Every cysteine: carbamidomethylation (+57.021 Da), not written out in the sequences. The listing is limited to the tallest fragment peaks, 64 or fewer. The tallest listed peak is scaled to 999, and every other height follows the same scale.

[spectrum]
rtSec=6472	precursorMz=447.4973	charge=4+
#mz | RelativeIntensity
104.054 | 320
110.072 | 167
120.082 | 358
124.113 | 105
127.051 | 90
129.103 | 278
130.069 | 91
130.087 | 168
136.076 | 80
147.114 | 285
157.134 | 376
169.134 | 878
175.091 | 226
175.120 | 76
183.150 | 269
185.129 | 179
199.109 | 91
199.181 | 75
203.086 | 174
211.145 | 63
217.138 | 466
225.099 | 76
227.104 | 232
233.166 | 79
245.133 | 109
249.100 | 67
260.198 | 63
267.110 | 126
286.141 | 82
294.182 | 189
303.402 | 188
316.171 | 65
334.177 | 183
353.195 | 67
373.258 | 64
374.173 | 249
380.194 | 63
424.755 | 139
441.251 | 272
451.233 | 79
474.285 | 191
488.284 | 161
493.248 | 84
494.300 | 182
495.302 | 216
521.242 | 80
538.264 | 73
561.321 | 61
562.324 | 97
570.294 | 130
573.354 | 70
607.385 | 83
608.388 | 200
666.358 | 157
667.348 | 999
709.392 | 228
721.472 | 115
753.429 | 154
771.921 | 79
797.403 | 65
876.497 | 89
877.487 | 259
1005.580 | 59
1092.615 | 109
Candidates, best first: {"LMALEHSKPIPEFFK": "very strong, 99%"}
Modified residues: none
Precursor error: +6.3 ppm
Cleavages seen: 10 of 14
Taxon: Drosophila melanogaster
Neutral mass: 1785.960 Da
Order not fixed by the main ion series: L1-M2, L4-H6, P9-I10
Annotated peaks: 104.054 -> immonium M | 110.072 -> immonium H | 120.082 -> immonium F | 129.103 -> y1-H2O+ | 130.087 -> y1-NH3+ | 147.114 -> y1+ | 217.138 -> a2+ | 245.133 -> b2+ | 294.182 -> y2+ | 316.171 -> b3+ | 334.177 -> y5++ | 353.195 -> int. HSK | 374.173 -> int. PEF | 380.194 -> int. LEH | 441.251 -> y3+ | 451.233 -> int. ALEH | 521.242 -> int. PEFF | 570.294 -> y4+ | 667.348 -> y5+ | 771.921 -> y13++ | 877.487 -> y7+ | 1005.580 -> y8+ | 1092.615 -> y9+

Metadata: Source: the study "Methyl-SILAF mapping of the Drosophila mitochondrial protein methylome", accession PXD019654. Origin (species): Drosophila melanogaster. Enzyme: trypsin. These are HCD spectra.